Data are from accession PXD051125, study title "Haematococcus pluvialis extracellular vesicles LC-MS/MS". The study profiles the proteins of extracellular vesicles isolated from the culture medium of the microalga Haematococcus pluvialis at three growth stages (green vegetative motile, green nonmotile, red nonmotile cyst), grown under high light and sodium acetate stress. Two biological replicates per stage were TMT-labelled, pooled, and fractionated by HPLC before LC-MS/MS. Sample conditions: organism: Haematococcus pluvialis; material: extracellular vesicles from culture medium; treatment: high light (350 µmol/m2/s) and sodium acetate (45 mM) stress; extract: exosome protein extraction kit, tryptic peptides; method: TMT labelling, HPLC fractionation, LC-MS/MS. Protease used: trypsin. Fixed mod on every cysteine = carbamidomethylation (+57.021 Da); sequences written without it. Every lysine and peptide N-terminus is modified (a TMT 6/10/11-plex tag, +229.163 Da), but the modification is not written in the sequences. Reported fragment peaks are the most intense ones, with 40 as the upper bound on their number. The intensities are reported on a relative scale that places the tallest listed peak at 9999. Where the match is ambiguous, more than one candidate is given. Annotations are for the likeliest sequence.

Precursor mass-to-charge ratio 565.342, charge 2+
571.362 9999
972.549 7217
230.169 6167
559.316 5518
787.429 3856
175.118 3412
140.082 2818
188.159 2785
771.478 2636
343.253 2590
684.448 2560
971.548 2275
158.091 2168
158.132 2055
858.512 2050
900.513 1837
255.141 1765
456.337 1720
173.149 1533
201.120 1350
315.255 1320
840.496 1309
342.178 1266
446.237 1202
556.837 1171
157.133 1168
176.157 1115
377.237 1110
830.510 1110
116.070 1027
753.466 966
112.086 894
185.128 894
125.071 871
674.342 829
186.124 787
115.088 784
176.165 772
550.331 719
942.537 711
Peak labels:
175.118  y1
446.237  y4
559.316  y5
674.342  y6
787.429  y7
343.253  b1
456.337  b2
571.362  b3
684.448  b4
771.478  b5
858.512  b6
158.091  y1-NH3
255.141  y2-NH3
342.178  y3-NH3
753.466  b5-H2O
840.496  b6-H2O
315.255  a1
830.510  a6
112.086  imm. R-NH3
230.169  cleaved tag
First choice: ILDLSSPR
Confidence: high
Competing matches: none close
Modified residues: only the fixed ones
Formula: C47[13C]4H89N12[15N]O15
Theoretical neutral mass: 1128.6706 Da
Share of listed intensity explained: 62%
Bonds covered: 7 of 7
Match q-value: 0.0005